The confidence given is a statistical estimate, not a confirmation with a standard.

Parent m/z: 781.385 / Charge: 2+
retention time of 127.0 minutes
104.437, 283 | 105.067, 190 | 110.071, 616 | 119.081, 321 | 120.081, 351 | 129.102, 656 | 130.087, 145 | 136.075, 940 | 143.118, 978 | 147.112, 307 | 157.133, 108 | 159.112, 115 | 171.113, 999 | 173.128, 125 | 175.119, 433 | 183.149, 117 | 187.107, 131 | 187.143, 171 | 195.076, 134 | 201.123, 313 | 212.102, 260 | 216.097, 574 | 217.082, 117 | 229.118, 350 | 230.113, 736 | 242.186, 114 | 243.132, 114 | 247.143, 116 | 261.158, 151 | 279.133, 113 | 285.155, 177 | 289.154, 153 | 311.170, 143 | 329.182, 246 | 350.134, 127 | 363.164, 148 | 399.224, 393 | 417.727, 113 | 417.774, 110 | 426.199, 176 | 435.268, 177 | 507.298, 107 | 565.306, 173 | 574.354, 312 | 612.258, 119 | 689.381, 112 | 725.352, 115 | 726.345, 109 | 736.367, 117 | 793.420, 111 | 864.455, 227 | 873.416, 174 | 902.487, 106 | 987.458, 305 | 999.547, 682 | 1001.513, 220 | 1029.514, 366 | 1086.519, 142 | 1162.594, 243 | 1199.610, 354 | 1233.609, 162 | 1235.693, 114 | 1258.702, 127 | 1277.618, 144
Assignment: TQVFVNHEGDLFR [highly likely]
Mods: none | Formula: C70H104N20O21 | Cleavages seen: 8 of 12 | Protein match: Deoxyguanosinetriphosphate triphosphohydrolase-like protein (BB0073, Q7WR83) | Location: 59-71 | Measured neutral mass: 1560.755 Da | Order taken from the database: T1-Q2, E8-D10, L11-F12
Peak assignments: 110.071 immonium H, 120.081 immonium F, 175.119 y1, 212.102 b2-H2O, 230.113 b2, 311.170 b3-H2O, 329.182 b3, 435.268 y3, 736.367 y6, 873.416 y7, 987.458 y8, 1086.519 y9, 1233.609 y10
Likely also present: AVLDYPNVDGELKK, 2+, precursor 780.92. Ions: 147.112 y1, 171.113 b2, 399.224 b4, 574.354 y5, 689.381 y6, 902.487 y8, 999.547 y9

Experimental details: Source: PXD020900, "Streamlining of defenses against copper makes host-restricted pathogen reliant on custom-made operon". Sample source (organism): Bordetella bronchiseptica. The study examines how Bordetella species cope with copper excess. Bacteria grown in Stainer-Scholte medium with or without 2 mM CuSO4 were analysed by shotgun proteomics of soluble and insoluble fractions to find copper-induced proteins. Conditions of this sample: material: cells; medium: Stainer-Scholte medium. Enzyme: trypsin. For these measurements the instrument was Q Exactive.